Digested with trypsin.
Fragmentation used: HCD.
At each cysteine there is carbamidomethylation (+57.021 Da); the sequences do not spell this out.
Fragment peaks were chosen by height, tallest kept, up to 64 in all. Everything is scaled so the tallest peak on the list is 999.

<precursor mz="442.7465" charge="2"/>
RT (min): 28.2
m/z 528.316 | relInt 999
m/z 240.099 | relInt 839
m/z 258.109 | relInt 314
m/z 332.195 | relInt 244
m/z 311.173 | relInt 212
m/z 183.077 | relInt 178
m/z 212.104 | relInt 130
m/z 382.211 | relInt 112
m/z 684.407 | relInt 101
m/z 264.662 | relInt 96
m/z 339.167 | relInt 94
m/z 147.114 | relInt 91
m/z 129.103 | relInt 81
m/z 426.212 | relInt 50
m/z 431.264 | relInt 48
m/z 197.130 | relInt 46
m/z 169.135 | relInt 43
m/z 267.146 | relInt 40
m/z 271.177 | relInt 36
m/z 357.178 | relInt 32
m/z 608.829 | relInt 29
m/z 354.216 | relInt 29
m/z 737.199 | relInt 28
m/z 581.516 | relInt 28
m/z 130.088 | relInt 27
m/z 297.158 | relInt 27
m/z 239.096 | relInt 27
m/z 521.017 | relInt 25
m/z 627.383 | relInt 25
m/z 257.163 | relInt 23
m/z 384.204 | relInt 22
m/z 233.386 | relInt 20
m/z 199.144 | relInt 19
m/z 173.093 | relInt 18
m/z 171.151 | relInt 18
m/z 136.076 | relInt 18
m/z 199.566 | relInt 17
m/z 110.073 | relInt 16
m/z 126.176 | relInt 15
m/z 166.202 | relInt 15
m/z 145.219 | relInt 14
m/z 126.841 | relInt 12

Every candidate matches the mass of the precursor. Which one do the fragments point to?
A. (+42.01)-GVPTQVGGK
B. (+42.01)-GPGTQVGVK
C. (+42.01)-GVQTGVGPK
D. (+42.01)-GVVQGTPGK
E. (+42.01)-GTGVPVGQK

Answer E: (+42.01)-GTGVPVGQK. Counting the matched b and y ions gives 1 for A, 1 for B, 1 for C, 1 for D and 9 for E.

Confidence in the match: 0.99
Peak labels: y1+ at 147.114; y3+ at 332.195; y4+ at 431.264; y5+ at 528.316; y5++ at 264.662; y6+ at 627.383; y7+ at 684.407; b3+ at 258.109; b4+ at 357.178; y1-H2O+ at 129.103; y1-NH3+ at 130.088; y2-H2O+ at 257.163; b2-H2O+ at 183.077; b3-H2O+ at 240.099; b4-H2O+ at 339.167; a2+ at 173.093; int. VP-CO at 169.135; int. VP at 197.130; int. PVGQ at 382.211